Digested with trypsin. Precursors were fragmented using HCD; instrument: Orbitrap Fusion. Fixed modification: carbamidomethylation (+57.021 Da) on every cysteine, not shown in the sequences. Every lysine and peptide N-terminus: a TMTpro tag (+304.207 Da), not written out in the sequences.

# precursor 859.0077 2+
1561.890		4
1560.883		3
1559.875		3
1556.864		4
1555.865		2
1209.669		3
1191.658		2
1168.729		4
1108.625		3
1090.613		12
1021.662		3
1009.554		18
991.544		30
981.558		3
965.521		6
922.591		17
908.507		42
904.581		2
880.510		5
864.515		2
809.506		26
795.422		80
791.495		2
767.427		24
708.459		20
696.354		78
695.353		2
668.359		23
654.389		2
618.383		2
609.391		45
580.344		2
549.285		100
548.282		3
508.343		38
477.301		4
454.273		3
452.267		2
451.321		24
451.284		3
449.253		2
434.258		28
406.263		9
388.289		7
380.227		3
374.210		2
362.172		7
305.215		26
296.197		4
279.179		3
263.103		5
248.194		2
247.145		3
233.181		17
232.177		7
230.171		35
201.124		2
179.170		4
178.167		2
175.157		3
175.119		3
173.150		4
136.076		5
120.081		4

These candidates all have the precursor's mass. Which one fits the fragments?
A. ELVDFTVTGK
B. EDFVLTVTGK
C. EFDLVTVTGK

The peptide is EDFVLTVTGK (B). Matches among the b and y ions: 10 for A, 16 for B and 12 for C.

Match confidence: 0.99
Fragment assignments: 549.285: b2 | 795.422: b4 | 696.354: b3 | 609.391: y3 | 908.507: b5 | 508.343: y2 | 991.544: b6-H2O | 434.258: b1 | 809.506: y5 | 305.215: tag ion | 767.427: a4 | 451.321: y1 | 668.359: a3 | 708.459: y4 | 1009.554: b6 | 922.591: y6 | 1090.613: b7-H2O | 406.263: a1 | 362.172: internal DFV | 263.103: internal DF | 880.510: a5 | 120.081: Imm-F | 1168.729: y8 | 1021.662: y7 | 1108.625: b7 | 1209.669: b8 | 981.558: a6 | 247.145: internal FV | 1191.658: b8-H2O | 791.495: y5-H2O | 201.124: internal TV | 904.581: y6-H2O